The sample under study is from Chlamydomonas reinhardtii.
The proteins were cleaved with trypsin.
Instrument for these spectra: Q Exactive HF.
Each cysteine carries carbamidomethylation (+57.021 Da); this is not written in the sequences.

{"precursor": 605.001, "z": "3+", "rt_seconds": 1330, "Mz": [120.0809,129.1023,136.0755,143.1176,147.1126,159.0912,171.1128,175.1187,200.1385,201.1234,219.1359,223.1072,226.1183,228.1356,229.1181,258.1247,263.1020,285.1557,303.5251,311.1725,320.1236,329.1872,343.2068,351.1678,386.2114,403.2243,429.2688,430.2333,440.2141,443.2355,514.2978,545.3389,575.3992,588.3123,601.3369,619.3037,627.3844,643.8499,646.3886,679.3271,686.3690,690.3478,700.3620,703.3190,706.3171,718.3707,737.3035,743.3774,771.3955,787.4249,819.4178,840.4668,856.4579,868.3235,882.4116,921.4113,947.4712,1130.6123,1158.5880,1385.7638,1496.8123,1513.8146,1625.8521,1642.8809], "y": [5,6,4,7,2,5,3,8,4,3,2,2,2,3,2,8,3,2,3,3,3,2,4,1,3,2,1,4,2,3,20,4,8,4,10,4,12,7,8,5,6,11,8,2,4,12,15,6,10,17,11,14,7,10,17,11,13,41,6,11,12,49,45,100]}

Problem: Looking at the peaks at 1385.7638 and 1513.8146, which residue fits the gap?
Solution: Gap: 128.0508 | Match: glutamine (Q) | Residue mass: 128.0586

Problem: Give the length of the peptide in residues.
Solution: The peptide is 15 residues long.

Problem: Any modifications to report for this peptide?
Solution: No modifications to list.

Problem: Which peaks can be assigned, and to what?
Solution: 1642.8809 = y13, 1513.8146 = y12, 1625.8521 = y13-NH3, 1130.6123 = y9, 787.4249 = y6, 1496.8123 = y12-NH3, 1385.7638 = y11, 601.3369 = y5, 643.8499 = y10++, 143.1176 = a2, 129.1023 = y1-H2O, 120.0809 = Imm-F, 159.0912 = Imm-W, 200.1385 = internal QV-CO, 228.1356 = internal QV, 171.1128 = b2, 201.1234 = internal VE-CO, 147.1126 = y1, 229.1181 = internal VE

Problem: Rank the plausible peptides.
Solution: AVEQVRPVFWSNRPK
Confidence: 99%
Apparently also in the isolation window: FDGATVTDDIR/2 at m/z 605.29, with 175.1187 = y1, 263.1020 = b2, 320.1236 = b3, 619.3037 = y5, 718.3707 = y6, 819.4178 = y7, 947.4712 = y9